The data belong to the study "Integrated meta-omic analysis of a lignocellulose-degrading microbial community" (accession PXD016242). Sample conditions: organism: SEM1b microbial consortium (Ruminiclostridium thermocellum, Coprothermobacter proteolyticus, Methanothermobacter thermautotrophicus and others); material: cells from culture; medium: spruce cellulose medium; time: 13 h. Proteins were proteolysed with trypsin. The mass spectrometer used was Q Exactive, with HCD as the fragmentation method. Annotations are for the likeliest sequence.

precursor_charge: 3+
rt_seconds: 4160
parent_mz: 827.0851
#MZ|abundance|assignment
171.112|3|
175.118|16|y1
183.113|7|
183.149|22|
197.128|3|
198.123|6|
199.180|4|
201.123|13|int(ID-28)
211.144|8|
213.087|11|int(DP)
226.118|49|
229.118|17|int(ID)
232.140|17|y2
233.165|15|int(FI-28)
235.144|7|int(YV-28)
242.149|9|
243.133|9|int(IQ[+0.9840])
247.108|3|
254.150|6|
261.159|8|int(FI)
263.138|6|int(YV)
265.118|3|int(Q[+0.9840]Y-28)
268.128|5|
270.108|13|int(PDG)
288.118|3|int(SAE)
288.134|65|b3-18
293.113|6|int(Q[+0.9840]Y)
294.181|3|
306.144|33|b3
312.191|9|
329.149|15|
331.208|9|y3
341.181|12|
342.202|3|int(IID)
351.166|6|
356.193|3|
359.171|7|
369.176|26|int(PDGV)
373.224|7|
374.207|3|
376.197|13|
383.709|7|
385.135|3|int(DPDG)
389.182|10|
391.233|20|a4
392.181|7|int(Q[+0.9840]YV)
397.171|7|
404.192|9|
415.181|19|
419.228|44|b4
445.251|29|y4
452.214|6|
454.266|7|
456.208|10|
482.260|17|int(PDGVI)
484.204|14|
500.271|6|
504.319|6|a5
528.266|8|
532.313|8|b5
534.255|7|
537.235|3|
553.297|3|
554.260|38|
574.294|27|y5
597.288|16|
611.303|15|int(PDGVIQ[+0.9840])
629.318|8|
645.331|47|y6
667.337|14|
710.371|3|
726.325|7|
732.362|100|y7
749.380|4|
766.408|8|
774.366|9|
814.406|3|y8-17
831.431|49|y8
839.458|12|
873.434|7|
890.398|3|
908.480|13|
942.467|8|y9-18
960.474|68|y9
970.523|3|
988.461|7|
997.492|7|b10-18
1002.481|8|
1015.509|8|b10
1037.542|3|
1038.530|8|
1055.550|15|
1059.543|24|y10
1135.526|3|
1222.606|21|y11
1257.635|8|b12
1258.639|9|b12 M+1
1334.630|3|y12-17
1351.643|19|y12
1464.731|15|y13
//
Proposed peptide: GTFIIDPDGVIQ[+0.9840]YVEVSAENVGR (99%)
Mods: deamidation on Q12 | Intensity explained: 62% | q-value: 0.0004 | Organism: Acetivibrio thermocellus | Neutral mass: 2478.233 Da